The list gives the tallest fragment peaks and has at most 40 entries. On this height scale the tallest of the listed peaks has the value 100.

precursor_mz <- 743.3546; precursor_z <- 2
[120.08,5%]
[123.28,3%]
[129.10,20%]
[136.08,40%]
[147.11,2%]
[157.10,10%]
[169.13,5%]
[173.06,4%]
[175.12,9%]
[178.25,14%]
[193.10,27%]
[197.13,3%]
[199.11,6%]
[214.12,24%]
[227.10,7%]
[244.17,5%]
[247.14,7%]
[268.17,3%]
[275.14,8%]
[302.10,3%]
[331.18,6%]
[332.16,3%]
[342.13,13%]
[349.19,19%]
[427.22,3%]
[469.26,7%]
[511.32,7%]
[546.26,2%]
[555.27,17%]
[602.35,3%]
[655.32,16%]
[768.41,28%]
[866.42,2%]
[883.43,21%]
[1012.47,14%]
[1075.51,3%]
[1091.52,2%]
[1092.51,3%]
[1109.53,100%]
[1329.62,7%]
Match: GVGYPEDIGEFFR
Conf.: very high, 99%
Other candidates: -
Modified residues: none | Monoisotopic mass: 1484.6936 Da | Mass error: +0.7 ppm | Share of listed intensity explained: 73% | Bonds covered: 9 of 12 | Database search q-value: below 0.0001 | Residues whose order the peaks leave open: G1-V2, G9-E10
Ion assignments: imm(F) (120.08), a2 (129.10), imm(Y) (136.08), b2 (157.10), y1 (175.12), internal PE-CO (199.11), b3 (214.12), internal PE (227.10), internal PED (342.13), y3 (469.26), y9-H2O^2 (546.26), y9^2 (555.27), y5 (655.32), y6 (768.41), y7 (883.43), y8 (1012.47), y9-H2O (1091.52), y9-NH3 (1092.51), y9 (1109.53), y11 (1329.62)

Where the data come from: This sample is of Moorella thermoacetica ATCC 39073 origin. Sample details: strain: ATCC 39073. Digestion protease: trypsin. Data were collected with HCD fragmentation on Orbitrap Fusion Lumos.